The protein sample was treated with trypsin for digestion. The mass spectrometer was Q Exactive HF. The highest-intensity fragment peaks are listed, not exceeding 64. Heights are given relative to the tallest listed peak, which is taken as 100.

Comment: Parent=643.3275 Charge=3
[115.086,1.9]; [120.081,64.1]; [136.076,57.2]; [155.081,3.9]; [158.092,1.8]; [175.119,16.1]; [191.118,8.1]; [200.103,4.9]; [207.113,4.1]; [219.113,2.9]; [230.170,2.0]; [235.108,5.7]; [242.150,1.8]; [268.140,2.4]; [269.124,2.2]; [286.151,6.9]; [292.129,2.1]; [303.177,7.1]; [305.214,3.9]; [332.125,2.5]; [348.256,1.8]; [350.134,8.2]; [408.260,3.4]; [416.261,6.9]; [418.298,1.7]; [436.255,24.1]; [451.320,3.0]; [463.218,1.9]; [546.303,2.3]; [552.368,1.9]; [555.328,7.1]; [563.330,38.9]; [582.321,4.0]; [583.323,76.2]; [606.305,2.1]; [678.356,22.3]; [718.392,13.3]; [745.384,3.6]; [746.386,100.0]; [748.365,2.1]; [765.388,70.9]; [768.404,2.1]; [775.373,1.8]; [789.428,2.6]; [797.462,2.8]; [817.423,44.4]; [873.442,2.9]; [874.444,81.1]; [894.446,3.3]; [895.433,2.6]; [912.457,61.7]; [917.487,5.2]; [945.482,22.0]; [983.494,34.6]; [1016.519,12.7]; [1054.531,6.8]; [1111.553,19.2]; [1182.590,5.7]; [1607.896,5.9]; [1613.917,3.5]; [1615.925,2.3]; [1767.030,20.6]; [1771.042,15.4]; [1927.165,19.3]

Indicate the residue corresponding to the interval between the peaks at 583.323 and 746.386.
Here the gap is 163.063, a match for tyrosine (Y) with its residue mass of 163.063.

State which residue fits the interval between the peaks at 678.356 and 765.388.
The step is 87.032; serine (S) has residue mass 87.032 and matches it.

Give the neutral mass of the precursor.
1926.961 Da, the result of (m/z minus 1.00728) times 3.

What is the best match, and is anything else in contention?
[+304.2071]-MFYAGAAFSDFLQR
Confidence in the match: very strong, 99%

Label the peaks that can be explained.
746.386,b3
874.444,b5
583.323,b2
765.388,y6
120.081,immonium F
912.457,y7
136.076,immonium Y
817.423,b4
563.330,y4
983.494,y8
436.255,b1
678.356,y5
945.482,b6
1111.553,y10
175.119,y1
718.392,a3
1016.519,b7
350.134,internal FSD
191.118,internal AF-28
555.328,a2
303.177,y2
286.151,y2-17
416.261,y3
1054.531,y9
1182.590,y11
235.108,internal YA
917.487,a6
200.103,internal AGA
207.113,internal YA-28
305.214,tag ion
408.260,a1
894.446,y7-18
219.113,internal AF
895.433,y7-17
789.428,a4
332.125,internal FSD-18
546.303,y4-17
292.129,internal YAG
748.365,y6-17
463.218,internal SDFL
242.150,internal LQ
158.092,y1-17

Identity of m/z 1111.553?
That's y10 at m/z 1111.553, in other words the last 10 residues (GAAFSDFLQR), charge 1+.

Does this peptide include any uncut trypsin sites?
Zero missed sites.

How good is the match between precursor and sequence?
Since the calculated m/z is 643.3280, the error works out to -0.8 ppm.

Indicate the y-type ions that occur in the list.
y1, y2, y3, y4, y5, y6, y7, y8, y9, y10 and y11.